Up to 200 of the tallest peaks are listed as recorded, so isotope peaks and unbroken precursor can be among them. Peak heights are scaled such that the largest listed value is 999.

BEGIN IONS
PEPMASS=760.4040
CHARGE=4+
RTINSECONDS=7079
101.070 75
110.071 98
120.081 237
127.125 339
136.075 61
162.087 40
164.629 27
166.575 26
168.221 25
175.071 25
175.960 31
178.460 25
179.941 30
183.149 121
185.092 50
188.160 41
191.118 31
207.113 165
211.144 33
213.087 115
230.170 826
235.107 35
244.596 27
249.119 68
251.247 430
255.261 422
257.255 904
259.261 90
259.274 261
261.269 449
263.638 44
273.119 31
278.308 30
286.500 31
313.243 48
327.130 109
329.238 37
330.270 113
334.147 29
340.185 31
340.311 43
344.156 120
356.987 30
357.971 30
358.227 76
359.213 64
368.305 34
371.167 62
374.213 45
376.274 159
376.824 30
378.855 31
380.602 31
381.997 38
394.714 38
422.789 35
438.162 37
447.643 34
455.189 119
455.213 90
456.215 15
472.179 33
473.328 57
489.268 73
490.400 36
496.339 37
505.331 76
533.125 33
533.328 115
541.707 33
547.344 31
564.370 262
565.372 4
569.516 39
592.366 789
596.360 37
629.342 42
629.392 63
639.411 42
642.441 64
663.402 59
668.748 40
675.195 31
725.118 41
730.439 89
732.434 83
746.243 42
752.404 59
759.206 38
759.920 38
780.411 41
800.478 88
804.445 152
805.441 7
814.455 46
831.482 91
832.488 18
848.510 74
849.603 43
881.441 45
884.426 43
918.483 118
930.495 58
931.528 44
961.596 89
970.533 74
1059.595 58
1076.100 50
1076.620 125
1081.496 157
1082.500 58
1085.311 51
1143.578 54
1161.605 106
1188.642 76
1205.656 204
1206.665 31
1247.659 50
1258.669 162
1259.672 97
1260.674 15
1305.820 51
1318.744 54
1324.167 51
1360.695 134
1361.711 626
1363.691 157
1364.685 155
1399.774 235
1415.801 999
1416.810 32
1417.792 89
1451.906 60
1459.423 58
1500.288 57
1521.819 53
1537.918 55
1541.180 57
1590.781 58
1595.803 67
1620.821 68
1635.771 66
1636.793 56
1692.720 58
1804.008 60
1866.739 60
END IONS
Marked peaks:
376.27,y1
848.51,y5
961.60,y6
1076.62,y7
1205.66,y8
1318.74,y9
1415.80,y10
235.11,b2
592.37,b3
804.45,b5
918.48,b6
629.39,y3-NH3
730.44,y4-NH3
831.48,y5-NH3
1059.60,y7-NH3
1188.64,y8-NH3
207.11,a2
564.37,a3
273.12,int(SGQ)
327.13,int(PDN)
340.19,int(PLE)
455.19,int(PDNQ)
455.21,int(PLED)
101.07,immonium Q
120.08,immonium F
230.17,tag ion
127.13,reporter ion
456.22,int(PLED) iso1
565.37,a3 iso1
805.44,b5 iso1
832.49,y5-NH3 iso1
1206.67,y8 iso1
1416.81,y10 iso1
Putative IDs: {"SFK(+229.16)PDNQAFSSGQPLEDLTTNRK(+229.16)": "90%"}
Modifications: a TMT 6/10/11-plex tag on K3 and a TMT 6/10/11-plex tag on K23 | Chemical formula: C127[13C]8H214N34[15N]2O43 | Calculated mass: 3037.5875 Da | Error: -0.2 ppm | Explained intensity: 37% | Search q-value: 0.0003 | Source protein: Uncharacterized protein (MGAL_10B021404, A0A8B6H4Z9) | Position in protein: 250-272 | Taxon: Mytilus galloprovincialis | Order not fixed by the main ion series: S1-F2, P4-D5, Q7-Q13, T19-R22

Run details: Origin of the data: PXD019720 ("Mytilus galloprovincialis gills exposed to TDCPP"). Organism(s): Mytilus galloprovincialis. Sample details: run type: fraction series; material: gills; mixed conditions: control, solvent control (acetone) and TDCPP 10 µg/L at 7 and 28 days; extract: high pH reversed-phase peptide fraction; fraction: fraction 5. enzyme=trypsin. Run on LTQ Orbitrap Elite.